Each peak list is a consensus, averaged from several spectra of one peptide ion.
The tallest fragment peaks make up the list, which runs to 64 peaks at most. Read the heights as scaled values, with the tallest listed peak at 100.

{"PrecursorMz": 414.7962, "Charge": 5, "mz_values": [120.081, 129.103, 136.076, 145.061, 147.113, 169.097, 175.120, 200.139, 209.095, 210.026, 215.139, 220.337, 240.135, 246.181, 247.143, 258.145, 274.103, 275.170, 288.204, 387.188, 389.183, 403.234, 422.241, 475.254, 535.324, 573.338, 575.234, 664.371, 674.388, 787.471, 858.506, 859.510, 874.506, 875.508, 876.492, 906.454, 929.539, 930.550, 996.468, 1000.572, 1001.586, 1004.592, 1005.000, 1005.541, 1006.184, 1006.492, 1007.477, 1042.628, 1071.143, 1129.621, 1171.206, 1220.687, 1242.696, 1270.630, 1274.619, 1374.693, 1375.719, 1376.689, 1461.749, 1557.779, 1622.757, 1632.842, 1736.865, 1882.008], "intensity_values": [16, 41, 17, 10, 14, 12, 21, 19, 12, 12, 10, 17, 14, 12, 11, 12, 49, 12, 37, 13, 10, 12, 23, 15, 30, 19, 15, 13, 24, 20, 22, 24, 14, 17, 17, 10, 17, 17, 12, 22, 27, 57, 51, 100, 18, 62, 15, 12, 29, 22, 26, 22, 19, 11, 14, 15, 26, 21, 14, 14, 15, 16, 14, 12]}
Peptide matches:
  SGEIDM[+15.9949]TNNSMPIELFQK	75%
  SGEIDMTNNSM[+15.9949]PIELFQK	20%
The fragments leave the site open.
From protein: Periplasmic oligopeptide-binding protein OppA (oppA, P23843); Position in protein: 264-281; Species: Escherichia coli
What each peak is, assuming the first:
- y8+, 1005.541
- b3+, 274.103
- y1-H2O+, 129.103
- y4+, 535.324
- y3+, 422.241
- immonium F, 120.081
- y1+, 147.113
- y7+, 874.506
- y5+, 664.371
- b4+, 387.188
- y2-NH3+, 258.145
- y2+, 275.170
- b2+, 145.061

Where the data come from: Material from Escherichia coli was analysed. Fragmentation technique: HCD.